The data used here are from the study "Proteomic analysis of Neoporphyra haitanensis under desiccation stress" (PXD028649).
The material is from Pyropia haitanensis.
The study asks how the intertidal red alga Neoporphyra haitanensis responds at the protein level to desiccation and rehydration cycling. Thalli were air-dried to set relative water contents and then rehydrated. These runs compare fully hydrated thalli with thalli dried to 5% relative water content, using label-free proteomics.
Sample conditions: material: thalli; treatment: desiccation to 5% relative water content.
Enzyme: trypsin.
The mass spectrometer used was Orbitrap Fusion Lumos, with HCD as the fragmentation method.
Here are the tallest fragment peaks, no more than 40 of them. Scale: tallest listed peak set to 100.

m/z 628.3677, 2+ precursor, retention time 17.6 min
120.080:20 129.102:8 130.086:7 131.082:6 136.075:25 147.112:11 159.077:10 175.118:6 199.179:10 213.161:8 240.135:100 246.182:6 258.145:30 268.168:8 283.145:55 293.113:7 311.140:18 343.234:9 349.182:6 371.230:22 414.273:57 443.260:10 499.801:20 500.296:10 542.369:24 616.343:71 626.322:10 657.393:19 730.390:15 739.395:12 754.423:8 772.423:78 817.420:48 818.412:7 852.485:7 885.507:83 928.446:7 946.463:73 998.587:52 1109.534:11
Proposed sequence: GTVLIDDKPAVK
Reliability: confident, 99%
Alternative assignments: n/a
Chemical formula: C56H98N14O18
Monoisotopic mass: 1254.7184 Da
Precursor error: +2.0 ppm
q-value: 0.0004
Protein: Uncharacterized protein (I4F81_009066, A0ACC3C8J7)
Residues: 237-248
Precursor neutral mass: 1254.721 Da
Residues the ladder does not order: G1-T2, P9-A10
Assignments: 240.135 is b3-H2O | 885.507 is y8 | 772.423 is y7 | 414.273 is y4 | 998.587 is y9 | 258.145 is b3 | 542.369 is y5 | 371.230 is b4 | 499.801 is y9 2+ | 657.393 is y6 | 147.112 is y1 | 159.077 is b2 | 443.260 is y8 2+ | 343.234 is a4 | 754.423 is y7-H2O | 268.168 is int. PAV | 129.102 is y1-H2O | 213.161 is int. VL | 130.086 is y1-NH3 | 131.082 is a2 | 246.182 is y2
Looks chimeric with: FYESNPGLSSR/2 at m/z 628.80, with 175.118 is y1 | 311.140 is b2 | 349.182 is y3 | 616.343 is y6 | 730.390 is y7 | 817.420 is y8 | 946.463 is y9